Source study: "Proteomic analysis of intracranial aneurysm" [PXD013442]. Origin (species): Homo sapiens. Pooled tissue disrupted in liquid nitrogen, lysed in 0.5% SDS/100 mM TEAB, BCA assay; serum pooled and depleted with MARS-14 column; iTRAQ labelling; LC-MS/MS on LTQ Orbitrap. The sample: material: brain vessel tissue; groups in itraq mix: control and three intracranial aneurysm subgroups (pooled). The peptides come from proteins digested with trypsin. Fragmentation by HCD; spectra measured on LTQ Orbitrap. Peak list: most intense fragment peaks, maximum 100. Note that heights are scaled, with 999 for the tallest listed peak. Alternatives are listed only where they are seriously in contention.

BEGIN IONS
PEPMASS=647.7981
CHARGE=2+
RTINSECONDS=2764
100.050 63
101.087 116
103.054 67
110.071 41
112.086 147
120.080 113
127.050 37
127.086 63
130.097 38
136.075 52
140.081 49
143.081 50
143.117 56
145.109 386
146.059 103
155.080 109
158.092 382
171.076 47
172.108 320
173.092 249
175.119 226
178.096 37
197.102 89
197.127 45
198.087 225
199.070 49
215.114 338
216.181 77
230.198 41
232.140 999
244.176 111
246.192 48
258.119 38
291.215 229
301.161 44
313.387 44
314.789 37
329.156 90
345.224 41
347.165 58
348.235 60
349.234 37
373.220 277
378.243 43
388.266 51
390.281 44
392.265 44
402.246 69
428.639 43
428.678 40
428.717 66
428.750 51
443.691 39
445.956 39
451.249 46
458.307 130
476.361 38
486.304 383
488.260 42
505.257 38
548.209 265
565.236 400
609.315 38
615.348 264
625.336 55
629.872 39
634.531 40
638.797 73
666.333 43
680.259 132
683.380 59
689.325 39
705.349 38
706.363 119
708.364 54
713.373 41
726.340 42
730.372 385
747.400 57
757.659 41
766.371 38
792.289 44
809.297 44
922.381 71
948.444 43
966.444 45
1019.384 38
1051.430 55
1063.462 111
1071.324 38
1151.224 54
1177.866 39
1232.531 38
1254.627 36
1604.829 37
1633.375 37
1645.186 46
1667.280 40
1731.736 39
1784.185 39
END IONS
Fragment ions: y_1 +R (175.12), y_2 +G (232.14), y_6 (809.30), y_7 +L (922.38), y_8 +E (1051.43), b_1 +[iTRAQ4plex]-V (244.18), b_2 +E (373.22), b_3 +L (486.30), b_7 (1063.46), y_1-17 (158.09), y_2-17 (215.11), a_1 (216.18), a_2 (345.22), a_3 (458.31), precursor-18^2+ (638.80), Imm-R-17 (112.09), tag ion (145.11)
Peptide: [iTRAQ4plex]-VELQC[Carbamidomethyl]EC[Carbamidomethyl]GR (95%)
Modifications: an iTRAQ 4-plex tag on the N-terminus, carbamidomethylation on C5 and carbamidomethylation on C7 | Chemical formula: C48[13C]3H87N16[15N]O18S2 | Calculated monoisotopic mass: 1293.5927 Da | Precursor mass error: -8.6 ppm | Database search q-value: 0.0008 | Species: Homo sapiens | Measured neutral mass: 1293.582 Da | Stretches of unproven order: Q4-C7